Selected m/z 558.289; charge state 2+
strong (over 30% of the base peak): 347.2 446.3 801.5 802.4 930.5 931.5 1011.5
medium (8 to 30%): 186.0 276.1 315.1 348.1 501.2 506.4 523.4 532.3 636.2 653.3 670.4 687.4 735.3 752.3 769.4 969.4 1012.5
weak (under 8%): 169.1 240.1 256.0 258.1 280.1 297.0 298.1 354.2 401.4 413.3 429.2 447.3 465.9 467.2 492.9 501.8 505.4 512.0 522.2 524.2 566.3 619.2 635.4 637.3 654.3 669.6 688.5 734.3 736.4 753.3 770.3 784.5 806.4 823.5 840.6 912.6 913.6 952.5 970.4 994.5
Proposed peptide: NAENQIVAEK
Confidence: 0.99
Elemental formula: C46H78N14O18
Intensity explained: 73%
Bond coverage: 9 of 9
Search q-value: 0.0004
Protein match: Uncharacterized protein (mhp385, Q600R9)
Precursor neutral mass: 1114.563 Da
Order not fixed by the main ion series: none
Peak annotations: 276.1 y2; 347.2 y3; 446.3 y4; 280.1 y5²⁺; 687.4 y6; 801.5 y7; 930.5 y8; 465.9 y8²⁺; 501.2 y9²⁺; 186.0 b2; 315.1 b3; 769.4 b7; 969.4 b9; 258.1 y2-H2O; 784.5 y7-NH3; 169.1 b2-NH3; 297.0 b3-H2O; 653.3 b6-NH3; 752.3 b7-NH3; 823.5 b8-NH3; 952.5 b9-NH3; 670.4 y6-NH3 or b6; 447.3 y4+i; 654.3 b6-NH3+i; 688.5 y6+i; 753.3 b7-NH3+i; 770.3 b7+i; 802.4 y7+i; 931.5 y8+i; 970.4 b9+i

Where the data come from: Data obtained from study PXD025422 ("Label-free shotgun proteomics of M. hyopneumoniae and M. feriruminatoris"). Species in the dataset: Mesomycoplasma hyopneumoniae 232 and Mycoplasma feriruminatoris. Sample details: strain: 232; material: cells; medium: Hayflick medium without glucose with 0.5% sodium pyruvate; time: 48 h growth. The digesting enzyme was trypsin. Data were collected with CID fragmentation on LTQ Orbitrap Velos. Fragment masses are of low resolution, good to about 0.5 m/z.